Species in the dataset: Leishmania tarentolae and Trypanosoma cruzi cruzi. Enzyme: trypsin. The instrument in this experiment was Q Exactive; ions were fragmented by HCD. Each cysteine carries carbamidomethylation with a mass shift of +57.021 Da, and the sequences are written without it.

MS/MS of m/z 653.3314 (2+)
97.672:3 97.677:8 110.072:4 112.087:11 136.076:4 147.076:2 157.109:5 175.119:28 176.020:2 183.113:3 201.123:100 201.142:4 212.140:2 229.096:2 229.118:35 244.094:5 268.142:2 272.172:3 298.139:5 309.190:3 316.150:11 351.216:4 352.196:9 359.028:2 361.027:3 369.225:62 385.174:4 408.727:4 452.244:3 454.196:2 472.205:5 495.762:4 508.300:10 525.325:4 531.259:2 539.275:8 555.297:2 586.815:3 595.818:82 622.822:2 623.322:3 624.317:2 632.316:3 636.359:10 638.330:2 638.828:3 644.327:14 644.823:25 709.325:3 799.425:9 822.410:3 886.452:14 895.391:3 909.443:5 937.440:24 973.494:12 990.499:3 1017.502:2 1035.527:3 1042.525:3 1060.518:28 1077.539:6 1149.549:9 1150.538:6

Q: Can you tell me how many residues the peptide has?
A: 11 residues in total.

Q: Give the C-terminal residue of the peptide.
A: Arginine [R].

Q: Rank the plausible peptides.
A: DISSSYQRPPR
Probability correct: 0.99

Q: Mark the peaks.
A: y1 175.119 | y2 272.172 | y3 369.225 | y4 525.325 | y6++ 408.727 | y7++ 452.244 | y8++ 495.762 | y9 1077.539 | y9++ 539.275 | y10++ 595.818 | b2 229.118 | b3 316.150 | b8 937.440 | y1-H2O 157.109 | y3-H2O 351.216 | y3-NH3 352.196 | y4-NH3 508.300 | y5-NH3 636.359 | y6-NH3 799.425 | y7-NH3 886.452 | y8-NH3 973.494 | y9-NH3 1060.518 | y10-H2O++ 586.815 | b3-H2O 298.139 | b4-H2O 385.174 | b5-H2O 472.205 | a2 201.123 | a8 909.443 | p-H2O++ 644.327 | p-NH3++ 644.823 | Imm-R-NH3 112.087 | Imm-Y 136.076

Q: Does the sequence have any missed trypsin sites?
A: There are none.

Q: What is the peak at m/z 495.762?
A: m/z 495.762 = y8++; the last 8 residues (SSYQRPPR), charge 2+.